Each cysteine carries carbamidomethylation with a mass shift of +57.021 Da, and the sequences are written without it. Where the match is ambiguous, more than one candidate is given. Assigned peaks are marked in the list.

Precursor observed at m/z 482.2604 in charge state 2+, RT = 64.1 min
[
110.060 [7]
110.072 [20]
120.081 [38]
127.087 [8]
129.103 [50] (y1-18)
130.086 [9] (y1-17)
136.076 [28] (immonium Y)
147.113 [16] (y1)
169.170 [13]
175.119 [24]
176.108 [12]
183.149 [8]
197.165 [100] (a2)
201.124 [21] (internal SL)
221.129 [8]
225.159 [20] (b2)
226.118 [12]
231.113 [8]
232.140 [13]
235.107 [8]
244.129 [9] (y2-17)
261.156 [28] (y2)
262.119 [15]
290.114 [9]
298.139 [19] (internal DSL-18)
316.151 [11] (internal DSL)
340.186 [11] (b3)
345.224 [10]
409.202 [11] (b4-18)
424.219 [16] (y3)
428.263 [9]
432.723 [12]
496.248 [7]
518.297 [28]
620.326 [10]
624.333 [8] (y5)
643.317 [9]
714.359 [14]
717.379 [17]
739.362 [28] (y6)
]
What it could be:
1. [Delta:H(2)C(2)]-VVDSLYNK [85%]
Modifications: an acetaldehyde adduct on the N-terminus
Error: -1.1 ppm
Matched intensity: 55%
Bond coverage: 5 of 7
Species: Homo sapiens

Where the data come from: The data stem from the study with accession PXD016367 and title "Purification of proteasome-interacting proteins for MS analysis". The sample analysed here came from Homo sapiens. Sample details: strain: HCT116; material: cells; genotype: PSMD6-EGFP-3xFLAG knock-in (homozygous); treatment: formaldehyde cross-linking 0.2%; extract: anti-FLAG pull-down, FLAG peptide elution. Protein cleavage by trypsin. Instrument = Q Exactive; fragmentation = HCD.